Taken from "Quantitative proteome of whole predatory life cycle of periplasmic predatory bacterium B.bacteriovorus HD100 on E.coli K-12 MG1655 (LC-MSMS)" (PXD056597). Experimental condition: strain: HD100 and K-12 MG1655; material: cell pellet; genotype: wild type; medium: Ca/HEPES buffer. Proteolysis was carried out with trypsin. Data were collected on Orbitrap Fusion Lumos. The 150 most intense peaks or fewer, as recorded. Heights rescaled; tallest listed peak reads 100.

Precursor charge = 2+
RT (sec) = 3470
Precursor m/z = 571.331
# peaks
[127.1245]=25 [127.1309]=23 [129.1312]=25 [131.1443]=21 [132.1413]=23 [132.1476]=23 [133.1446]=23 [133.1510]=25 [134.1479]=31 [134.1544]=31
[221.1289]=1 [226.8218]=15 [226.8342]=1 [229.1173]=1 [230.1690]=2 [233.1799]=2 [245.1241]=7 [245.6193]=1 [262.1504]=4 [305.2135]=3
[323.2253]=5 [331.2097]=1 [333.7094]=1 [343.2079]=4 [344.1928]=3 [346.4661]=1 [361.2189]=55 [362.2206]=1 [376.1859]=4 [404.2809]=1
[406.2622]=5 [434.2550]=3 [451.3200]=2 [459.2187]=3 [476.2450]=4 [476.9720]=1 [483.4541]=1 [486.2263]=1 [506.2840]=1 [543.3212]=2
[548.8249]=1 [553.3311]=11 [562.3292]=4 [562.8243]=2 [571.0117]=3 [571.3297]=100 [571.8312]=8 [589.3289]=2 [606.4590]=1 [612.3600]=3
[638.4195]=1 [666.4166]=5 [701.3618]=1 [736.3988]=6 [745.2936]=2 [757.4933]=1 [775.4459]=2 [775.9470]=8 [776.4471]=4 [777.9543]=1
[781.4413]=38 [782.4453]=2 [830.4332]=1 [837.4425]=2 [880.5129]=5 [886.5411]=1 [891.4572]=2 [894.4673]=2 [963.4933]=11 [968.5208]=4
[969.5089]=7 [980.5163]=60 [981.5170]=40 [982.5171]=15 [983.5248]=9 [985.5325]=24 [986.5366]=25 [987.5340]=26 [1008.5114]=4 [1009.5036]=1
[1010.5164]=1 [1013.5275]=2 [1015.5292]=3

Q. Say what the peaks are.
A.
262.1504: y2 +SR
361.2189: y3 +V
476.2450: y4 +D
589.3289: y5 +I
736.3988: y6 +F
406.2622: b1 +[+304.2071]-T
553.3311: b2 +F
666.4166: b3 +I
781.4413: b4 +D
880.5129: b5 +V
245.1241: y2-NH3
343.2079: y3-H2O
344.1928: y3-NH3
459.2187: y4-NH3
638.4195: a3
562.3292: precursor-H2O^2
571.3297: precursor^2
376.1859: int(FID)
305.2135: cleaved tag
127.1245: tag reporter
127.1309: tag reporter
129.1312: tag reporter
131.1443: tag reporter
132.1413: tag reporter
132.1476: tag reporter
133.1446: tag reporter
133.1510: tag reporter
134.1479: tag reporter
134.1544: tag reporter
362.2206: y3 isotope
571.8312: precursor^2 isotope
782.4453: b4 isotope

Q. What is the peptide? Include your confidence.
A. {"[+304.2071]-TFIDVSR": "firm"}